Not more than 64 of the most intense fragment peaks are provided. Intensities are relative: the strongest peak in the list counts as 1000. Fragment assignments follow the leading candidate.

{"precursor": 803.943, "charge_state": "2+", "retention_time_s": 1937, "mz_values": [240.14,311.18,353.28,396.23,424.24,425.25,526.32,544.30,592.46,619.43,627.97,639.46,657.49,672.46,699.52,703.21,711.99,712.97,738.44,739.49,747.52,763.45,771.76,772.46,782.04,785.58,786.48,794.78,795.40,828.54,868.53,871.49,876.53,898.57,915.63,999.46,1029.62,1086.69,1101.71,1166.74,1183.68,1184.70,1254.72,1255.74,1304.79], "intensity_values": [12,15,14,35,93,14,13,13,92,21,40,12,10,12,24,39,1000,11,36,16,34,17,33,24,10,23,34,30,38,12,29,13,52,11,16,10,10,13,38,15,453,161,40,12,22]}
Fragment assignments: y7 = 699.52 | y12 = 1183.68 | y12²⁺ = 592.46 | y13 = 1254.72 | y13²⁺ = 627.97 | y15²⁺ = 711.99 | y16²⁺ = 747.52 | b4 = 353.28 | b5 = 424.24 | b14 = 1304.79 | y16-H2O²⁺ = 738.44 | a5 = 396.23 | b5 isotope = 425.25 | y12 isotope = 1184.70 | y13 isotope = 1255.74
Best hit: IAPAAPGNSEPVTVGVK (firm, 99%)
Formula: C71H119N19O23
Explained intensity: 77%
Backbone bonds with an ion: 6 of 16
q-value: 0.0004
Observed mass: 1605.871 Da

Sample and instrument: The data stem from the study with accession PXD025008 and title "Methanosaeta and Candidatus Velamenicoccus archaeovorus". Conditions of this sample: run type: fraction series; organism: Methanosaeta and Candidatus Velamenicoccus archaeovorus (enrichment culture); material: cells; medium: methanogenic medium with limonene as carbon source; fraction: gel slice 10. The peptides come from proteins digested with trypsin. Run on LTQ Orbitrap Velos, fragmented with CID. Fragment m/z values are accurate only to about 0.5.